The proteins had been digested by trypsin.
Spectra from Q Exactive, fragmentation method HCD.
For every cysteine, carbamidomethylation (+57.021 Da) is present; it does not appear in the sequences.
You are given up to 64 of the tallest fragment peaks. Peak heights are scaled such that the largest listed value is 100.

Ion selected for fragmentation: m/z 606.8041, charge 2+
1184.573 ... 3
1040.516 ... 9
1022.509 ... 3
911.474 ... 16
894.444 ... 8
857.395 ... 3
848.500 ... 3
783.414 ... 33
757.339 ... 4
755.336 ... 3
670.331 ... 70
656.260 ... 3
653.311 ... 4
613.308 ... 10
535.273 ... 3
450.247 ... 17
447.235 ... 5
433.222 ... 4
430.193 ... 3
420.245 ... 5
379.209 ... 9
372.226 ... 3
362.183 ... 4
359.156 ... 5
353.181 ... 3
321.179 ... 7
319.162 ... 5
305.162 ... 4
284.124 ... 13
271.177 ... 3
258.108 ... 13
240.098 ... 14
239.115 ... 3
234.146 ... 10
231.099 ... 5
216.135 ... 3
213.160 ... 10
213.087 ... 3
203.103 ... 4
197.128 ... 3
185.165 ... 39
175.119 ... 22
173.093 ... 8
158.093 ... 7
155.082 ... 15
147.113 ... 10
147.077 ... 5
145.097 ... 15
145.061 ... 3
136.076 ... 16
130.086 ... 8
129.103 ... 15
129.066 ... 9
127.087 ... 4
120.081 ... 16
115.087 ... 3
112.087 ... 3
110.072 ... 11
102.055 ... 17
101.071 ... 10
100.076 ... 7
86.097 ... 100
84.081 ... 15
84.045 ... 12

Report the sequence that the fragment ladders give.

Neutral precursor mass: 1211.594 Da, from m/z 606.8041 at charge 2+.

y-ion series, C-terminus onward, starting at 19.018 (water plus a proton):
y1 175.119: +156.101 = R
y3 379.209: +204.090 = tentatively F + G, order unknown
y4 450.247: +71.038 = A
y5 613.308: +163.061 = Y
y6 670.331: +57.023 = G
y7 783.414: +113.083 = L/I
y8 911.474: +128.060 = Q
y9 1040.516: +129.042 = E
Going from the last y ion to the whole peptide (MH+): 172.08 = tentatively A + T, order unknown

b ions in order from the N-terminus, measured from a proton (1.007):
b2 173.093: +172.086 = tentatively A + T, order unknown
b4 430.193: +257.100 = tentatively A + W, or C(+57.02) + P, or E + Q, order unknown

So far the sequence reads <gap 172.086>EQLGYA<gap 204.090>R, with masses in place of the unread parts. L stands for leucine or isoleucine, which have the same mass.

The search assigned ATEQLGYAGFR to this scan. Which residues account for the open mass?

The gap of 172.086 is AT, calculated 172.085.
The gap of 204.090 is GF, calculated 204.090.
Peptide mass: 1211.593 Da (calculated).

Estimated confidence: confident
Labelled peaks: imm L/I (86.097), y6 (670.331), y7 (783.414), y1 (175.119), y4 (450.247), imm E (102.055), y8 (911.474), imm Y (136.076), imm F (120.081), b2-H2O (155.082), a2 (145.097), int. EQ-H2O (240.098), int. EQ (258.108), b3-H2O (284.124), imm E-H2O (84.045), imm Q (101.071), y5 (613.308), y9 (1040.516), int. AG (129.066), y3 (379.209), b2 (173.093), y8-NH3 (894.444), y1-NH3 (158.093), int. TEQ (359.156), int. TE (231.099), y4-NH3 (433.222), int. TE-CO (203.103), y3-NH3 (362.183), y2-NH3 (305.162), y9-H2O (1022.509), int. TE-H2O (213.087), imm R-NH3 (112.087), b4 (430.193)